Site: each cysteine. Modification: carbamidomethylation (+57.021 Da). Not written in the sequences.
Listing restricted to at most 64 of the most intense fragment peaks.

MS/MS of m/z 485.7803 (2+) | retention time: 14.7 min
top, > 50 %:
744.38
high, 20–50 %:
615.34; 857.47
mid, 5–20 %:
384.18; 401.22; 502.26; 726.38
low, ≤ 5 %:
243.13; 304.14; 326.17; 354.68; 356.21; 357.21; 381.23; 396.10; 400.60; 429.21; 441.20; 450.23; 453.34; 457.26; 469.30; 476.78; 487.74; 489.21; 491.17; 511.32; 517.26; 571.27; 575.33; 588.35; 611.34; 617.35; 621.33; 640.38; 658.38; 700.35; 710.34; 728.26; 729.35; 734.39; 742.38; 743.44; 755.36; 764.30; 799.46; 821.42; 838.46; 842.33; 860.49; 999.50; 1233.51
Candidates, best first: {"ILEITPER": "99%"}
Modified residues: none
Molecular formula: C43H75N11O14
Theoretical neutral mass: 969.5495 Da
Error: -3.6 ppm
Matched intensity: 78%
Observed mass: 969.546 Da
Order taken from the database: P6-R8
Identified fragments: y6 (744.38), y7 (857.47), y5 (615.34), y4 (502.26), y6-H2O (726.38), y3 (401.22), y3-NH3 (384.18), int(LE) (243.13), b3 (356.21), int(LEIT) (457.26), b4 (469.30), prec-H2O²⁺ (476.78)

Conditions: Proteins were proteolysed with trypsin. Mass spectrometer: timsTOF Pro.